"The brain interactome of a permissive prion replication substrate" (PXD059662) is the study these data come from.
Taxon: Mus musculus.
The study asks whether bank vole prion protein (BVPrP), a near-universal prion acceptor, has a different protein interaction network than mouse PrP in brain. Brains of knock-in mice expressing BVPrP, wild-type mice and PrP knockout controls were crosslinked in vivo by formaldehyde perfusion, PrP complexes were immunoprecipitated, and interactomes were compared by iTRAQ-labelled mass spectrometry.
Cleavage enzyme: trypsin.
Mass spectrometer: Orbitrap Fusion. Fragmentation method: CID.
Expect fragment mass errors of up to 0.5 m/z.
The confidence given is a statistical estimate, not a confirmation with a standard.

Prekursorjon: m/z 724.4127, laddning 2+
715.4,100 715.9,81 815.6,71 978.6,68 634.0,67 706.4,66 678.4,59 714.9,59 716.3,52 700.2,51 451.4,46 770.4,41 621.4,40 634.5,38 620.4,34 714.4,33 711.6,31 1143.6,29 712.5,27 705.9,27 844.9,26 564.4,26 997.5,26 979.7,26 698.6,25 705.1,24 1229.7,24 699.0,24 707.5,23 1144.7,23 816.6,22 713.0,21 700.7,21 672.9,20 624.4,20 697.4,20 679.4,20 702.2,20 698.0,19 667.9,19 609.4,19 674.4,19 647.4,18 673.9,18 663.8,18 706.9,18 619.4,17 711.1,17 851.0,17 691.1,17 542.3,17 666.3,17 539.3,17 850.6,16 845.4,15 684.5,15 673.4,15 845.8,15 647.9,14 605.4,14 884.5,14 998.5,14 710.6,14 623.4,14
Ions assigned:
451.4  y1
564.4  y2
678.4  y3
815.6  y4
978.6  y5
539.3  y6++
667.9  y9++
770.4  b7
884.5  b8
997.5  b9
605.4  a6
715.4  parent-H2O++
679.4  y3 isotope
816.6  y4 isotope
979.7  y5 isotope
998.5  b9 isotope
Potential peptides:
* IGAEVYHNLK(itraq8), confident
Modifications: an iTRAQ 8-plex tag on K10; Elemental formula: C59[13C]7H106N17[15N]O18; Explained intensity: 31%; Cleavages seen: 7 of 9; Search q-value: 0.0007; Neutral mass: 1446.811 Da; Order taken from the database: G2-E4